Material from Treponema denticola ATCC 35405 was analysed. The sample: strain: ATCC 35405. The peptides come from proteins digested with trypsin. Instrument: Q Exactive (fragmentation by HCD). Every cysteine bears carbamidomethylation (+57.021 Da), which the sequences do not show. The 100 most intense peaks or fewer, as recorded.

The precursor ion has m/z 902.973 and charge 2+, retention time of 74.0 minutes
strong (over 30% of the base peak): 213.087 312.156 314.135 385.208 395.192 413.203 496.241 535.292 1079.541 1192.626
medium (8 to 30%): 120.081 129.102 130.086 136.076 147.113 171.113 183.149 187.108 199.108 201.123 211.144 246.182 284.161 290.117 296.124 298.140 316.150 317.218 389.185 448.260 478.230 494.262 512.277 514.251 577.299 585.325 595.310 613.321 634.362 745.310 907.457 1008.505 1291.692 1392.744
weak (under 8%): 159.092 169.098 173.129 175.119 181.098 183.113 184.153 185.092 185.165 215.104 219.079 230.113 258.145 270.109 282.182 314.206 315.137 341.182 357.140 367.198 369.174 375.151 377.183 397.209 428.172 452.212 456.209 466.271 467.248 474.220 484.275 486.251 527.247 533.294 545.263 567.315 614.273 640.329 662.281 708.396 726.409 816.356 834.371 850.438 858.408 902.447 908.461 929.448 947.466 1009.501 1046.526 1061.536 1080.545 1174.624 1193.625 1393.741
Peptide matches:
1) TPDVTVLATGSEVSMAVK (0.99)
Mods: none | Intensity explained: 76% | Cleavages seen: 15 of 17 | Source protein: Transketolase (tkt, Q73N48)
Labelled peaks:
147.113	y(1)
246.182	y(2)
317.218	y(3)
448.260	y(4)
535.292	y(5)
634.362	y(6)
850.438	y(8)
907.457	y(9)
1008.505	y(10)
1079.541	y(11)
1192.626	y(12)
1291.692	y(13)
1392.744	y(14)
199.108	b(2)
314.135	b(3)
413.203	b(4)
514.251	b(5)
613.321	b(6)
726.409	b(7)
129.102	y(1)-H2O
130.086	y(1)-NH3
1061.536	y(11)-H2O
1174.624	y(12)-H2O
181.098	b(2)-H2O
296.124	b(3)-H2O
395.192	b(4)-H2O
496.241	b(5)-H2O
595.310	b(6)-H2O
708.396	b(7)-H2O
171.113	a(2)
385.208	a(4)
585.325	a(6)
169.098	int. VS-H2O
173.129	int. VT-CO
183.113	int. VT-H2O
185.092	int. PD-CO
187.108	int. VS
201.123	int. VT
213.087	int. PD
215.104	int. DV
219.079	int. SM
230.113	int. ATG
290.117	int. SMA
298.140	int. DVT-H2O
312.156	int. PDV
314.206	int. TVL
316.150	int. DVT
375.151	int. TGSE
389.185	int. VSMA
315.137	b(3) isotope
908.461	y(9) isotope
1009.501	y(10) isotope
1080.545	y(11) isotope
1193.625	y(12) isotope
1393.741	y(14) isotope